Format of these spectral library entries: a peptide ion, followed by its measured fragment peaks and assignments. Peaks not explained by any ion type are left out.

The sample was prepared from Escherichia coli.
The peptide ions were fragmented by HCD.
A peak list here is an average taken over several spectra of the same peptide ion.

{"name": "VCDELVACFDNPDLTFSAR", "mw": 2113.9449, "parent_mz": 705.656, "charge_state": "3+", "data": {"171.113": [6, "int(VA)"], "175.119": [26, "y1"], "185.092": [10, "int(PD-CO)"], "185.165": [9, "int(LV-CO)"], "197.129": [16, "int(LT-H2O)"], "201.124": [22, "int(DL-CO)"], "212.103": [8, "int(NP)"], "213.087": [39, "int(PD)"], "213.160": [9, "int(LV)"], "215.140": [27, "int(LT)"], "217.082": [5, "int(DE-CO)"], "229.118": [9, "int(DL)"], "243.134": [7, "int(EL)"], "245.077": [8, "int(DE)"], "246.156": [9, "y2"], "326.171": [9, "int(PDL)"], "333.189": [29, "y3"], "358.162": [10, "int(DEL)"], "453.738": [22, "y8^2+"], "480.257": [70, "y4"], "581.305": [100, "y5"], "676.377": [6, "y6-H2O"], "694.390": [69, "y6"], "809.417": [37, "y7"], "888.460": [14, "y8-H2O"], "906.469": [73, "y8"], "1020.512": [17, "y9"], "1135.537": [15, "y10"], "1282.605": [16, "y11"]}}
Chance of being right: 0.99

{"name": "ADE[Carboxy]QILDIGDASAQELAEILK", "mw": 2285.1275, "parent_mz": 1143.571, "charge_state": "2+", "data": {"230.114": [22, "int(ASA)"], "260.196": [13, "y2"], "331.124": [7, "int(GDAS)"], "373.281": [6, "y3"], "470.259": [10, "int(QILD)"], "502.324": [16, "y4"], "573.361": [14, "y5"], "686.443": [13, "y6"], "696.310": [6, "b6-H2O"], "714.337": [11, "b6"], "815.490": [7, "y7"], "834.458": [5, "y16-H2O^2+"], "943.538": [5, "y8"], "1014.581": [9, "y9"], "1101.621": [23, "y10"], "1172.649": [17, "y11"], "1287.690": [19, "y12"], "1288.676": [14, "y12 isotope"], "1326.691": [7, "y13-H2O"], "1344.705": [100, "y13"], "1457.789": [23, "y14"], "1555.792": [6, "y15-NH3"], "1572.812": [31, "y15"], "1685.902": [26, "y16"]}}
Chance of being right: 0.98

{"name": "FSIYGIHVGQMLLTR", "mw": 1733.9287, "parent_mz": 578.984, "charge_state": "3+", "data": {"120.082": [100, "immonium F"], "136.077": [33, "immonium Y"], "175.120": [22, "y1"], "207.114": [18, "a2"], "235.109": [11, "b2"], "527.802": [18, "y9^2+"], "568.300": [18, "b5"], "584.329": [6, "y10^2+"], "612.842": [11, "y11^2+"], "694.384": [14, "y12^2+"], "721.416": [10, "b13-H2O^2+"], "750.921": [6, "y13^2+"], "751.419": [7, "y13^2+ isotope"], "794.463": [12, "y14^2+"], "818.464": [32, "y7"], "917.530": [20, "y8"], "1054.598": [18, "y9"]}}
Chance of being right: 0.99